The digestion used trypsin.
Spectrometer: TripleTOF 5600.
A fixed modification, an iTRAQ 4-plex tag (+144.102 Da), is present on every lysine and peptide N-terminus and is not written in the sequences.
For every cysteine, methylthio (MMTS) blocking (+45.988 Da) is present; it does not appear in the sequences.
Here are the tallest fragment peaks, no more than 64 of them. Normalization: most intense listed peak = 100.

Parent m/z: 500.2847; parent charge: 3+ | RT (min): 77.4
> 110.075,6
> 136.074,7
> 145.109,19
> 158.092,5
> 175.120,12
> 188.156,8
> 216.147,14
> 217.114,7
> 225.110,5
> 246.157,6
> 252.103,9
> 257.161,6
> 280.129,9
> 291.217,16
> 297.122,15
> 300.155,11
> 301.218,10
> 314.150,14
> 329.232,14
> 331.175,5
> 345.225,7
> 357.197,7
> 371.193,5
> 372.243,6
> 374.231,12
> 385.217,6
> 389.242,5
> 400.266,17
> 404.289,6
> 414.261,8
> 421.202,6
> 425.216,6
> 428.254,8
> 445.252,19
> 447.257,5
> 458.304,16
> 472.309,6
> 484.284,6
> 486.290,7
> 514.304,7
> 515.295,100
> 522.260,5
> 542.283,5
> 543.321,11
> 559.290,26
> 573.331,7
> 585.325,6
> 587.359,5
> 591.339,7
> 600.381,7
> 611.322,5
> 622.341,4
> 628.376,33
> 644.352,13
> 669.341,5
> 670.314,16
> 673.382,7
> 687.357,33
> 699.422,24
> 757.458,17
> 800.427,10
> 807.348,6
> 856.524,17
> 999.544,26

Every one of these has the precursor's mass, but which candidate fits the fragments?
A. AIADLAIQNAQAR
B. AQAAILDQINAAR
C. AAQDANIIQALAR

A, namely AIADLAIQNAQAR. The matched b and y ions number 12 for A, 3 for B and 3 for C.

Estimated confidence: 99%
Annotated peaks:
| m/z | ion |
|---|---|
| 515.295 | b4 |
| 687.357 | y6 |
| 628.376 | b5 |
| 559.290 | y5 |
| 699.422 | b6 |
| 145.109 | cleaved tag |
| 445.252 | y4 |
| 400.266 | b3 |
| 670.314 | y6-NH3 |
| 216.147 | b1 |
| 329.232 | b2 |
| 175.120 | y1 |
| 300.155 | internal IAD |
| 800.427 | y7 |
| 600.381 | a5 |
| 246.157 | y2 |
| 371.193 | internal ADLA |
| 158.092 | y1-NH3 |